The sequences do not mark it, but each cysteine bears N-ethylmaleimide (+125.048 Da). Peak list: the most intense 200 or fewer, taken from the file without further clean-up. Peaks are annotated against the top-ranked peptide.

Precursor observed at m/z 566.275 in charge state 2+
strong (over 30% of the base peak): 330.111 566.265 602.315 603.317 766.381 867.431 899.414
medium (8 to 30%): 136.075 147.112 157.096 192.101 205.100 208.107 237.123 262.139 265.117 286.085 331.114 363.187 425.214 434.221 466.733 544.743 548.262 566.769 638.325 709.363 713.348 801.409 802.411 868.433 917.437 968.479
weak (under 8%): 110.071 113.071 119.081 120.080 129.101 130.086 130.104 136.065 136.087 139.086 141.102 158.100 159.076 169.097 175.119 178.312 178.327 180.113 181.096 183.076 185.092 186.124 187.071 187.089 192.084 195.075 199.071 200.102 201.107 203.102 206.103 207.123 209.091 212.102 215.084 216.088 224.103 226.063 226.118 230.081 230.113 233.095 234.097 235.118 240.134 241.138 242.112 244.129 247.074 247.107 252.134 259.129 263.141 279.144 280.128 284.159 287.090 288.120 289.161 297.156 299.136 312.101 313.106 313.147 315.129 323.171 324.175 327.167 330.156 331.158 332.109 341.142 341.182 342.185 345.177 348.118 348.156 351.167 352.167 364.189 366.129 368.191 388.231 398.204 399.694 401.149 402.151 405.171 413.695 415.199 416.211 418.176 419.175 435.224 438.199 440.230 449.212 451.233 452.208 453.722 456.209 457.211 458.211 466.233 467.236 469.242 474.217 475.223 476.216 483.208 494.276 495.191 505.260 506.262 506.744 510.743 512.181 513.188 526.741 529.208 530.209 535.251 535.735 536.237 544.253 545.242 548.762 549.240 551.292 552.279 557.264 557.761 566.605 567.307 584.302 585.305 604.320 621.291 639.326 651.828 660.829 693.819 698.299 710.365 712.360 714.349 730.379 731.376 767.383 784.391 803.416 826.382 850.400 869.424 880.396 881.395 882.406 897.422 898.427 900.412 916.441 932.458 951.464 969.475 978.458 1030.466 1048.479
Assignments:
ion	m/z
imm. Y	136.075
y1	175.119
internal-TGA-H2O	212.102
internal-TGA	230.113
a2	237.123
b2-H2O	247.107
b2	265.117
y2	289.161
internal-TTGA	331.158
b3-H2O	348.156
y3	388.231
y8-H2O++	425.214
y8++	434.221
b5-H2O	476.216
y4	551.292
precursor-H2O++	557.264
precursor-H2O++ isotope	557.761
y5	638.325
y5 isotope	639.326
y6	709.363
y6 isotope	710.365
y7	766.381
y7 isotope	767.383
y8-NH3	850.400
y8	867.431
y8 isotope	868.433
y9	968.479
y9 isotope	969.475
Sequence: YTTGASYVNR (almost certain, 99%)
Modified residues: none
Molecular formula: C49H74N14O17
Monoisotopic mass: 1130.5356 Da
Explained intensity: 24%
Bonds covered: 9 of 9
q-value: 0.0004

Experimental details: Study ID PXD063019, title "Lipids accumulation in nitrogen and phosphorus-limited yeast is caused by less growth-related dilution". Species listed for the study: Yarrowia lipolytica and Rhodotorula toruloides. The sample: strain: IFO0880; material: cells; method: label-free data-dependent acquisition, Orbitrap Fusion Lumos. Protein cleavage by trypsin. For these spectra the fragmentation method was HCD.